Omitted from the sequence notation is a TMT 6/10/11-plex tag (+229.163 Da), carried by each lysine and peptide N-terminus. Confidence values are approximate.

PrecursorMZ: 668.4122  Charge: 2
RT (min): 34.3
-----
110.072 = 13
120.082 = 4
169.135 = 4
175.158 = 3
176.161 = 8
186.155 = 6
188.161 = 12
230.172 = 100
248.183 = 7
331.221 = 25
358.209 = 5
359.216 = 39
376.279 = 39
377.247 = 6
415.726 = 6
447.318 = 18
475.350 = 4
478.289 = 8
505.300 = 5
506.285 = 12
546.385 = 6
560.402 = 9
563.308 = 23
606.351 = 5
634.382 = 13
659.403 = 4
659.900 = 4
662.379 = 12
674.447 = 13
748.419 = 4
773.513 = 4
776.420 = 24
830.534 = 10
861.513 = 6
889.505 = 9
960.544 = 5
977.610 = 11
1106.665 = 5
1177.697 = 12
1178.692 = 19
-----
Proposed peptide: EFGVNLAK 99%
Mods: only the fixed ones
Chemical formula: C56[13C]8H104N12[15N]2O16
Calculated monoisotopic mass: 1334.7964 Da
Explained intensity: 75%
Peak assignments:
* 120.082 = immonium F
* 230.172 = intact tag
* 331.221 = a1
* 359.216 = b1
* 376.279 = y1
* 447.318 = y2
* 478.289 = a2
* 506.285 = b2
* 560.402 = y3
* 563.308 = b3
* 634.382 = a4
* 659.403 = p-H2O 2+
* 659.900 = p-NH3 2+
* 662.379 = b4
* 674.447 = y4
* 773.513 = y5
* 776.420 = b5
* 830.534 = y6
* 861.513 = a6
* 889.505 = b6
* 960.544 = b7
* 977.610 = y7

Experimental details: A single TMT-labelled proteomics run of an Erwinia sample, apparently testing acquisition settings (Top10 HCD, isolation width 2, stepped collision energy 45, 60 min gradient). Protein digestion was performed with trypsin. Fragmentation used: HCD.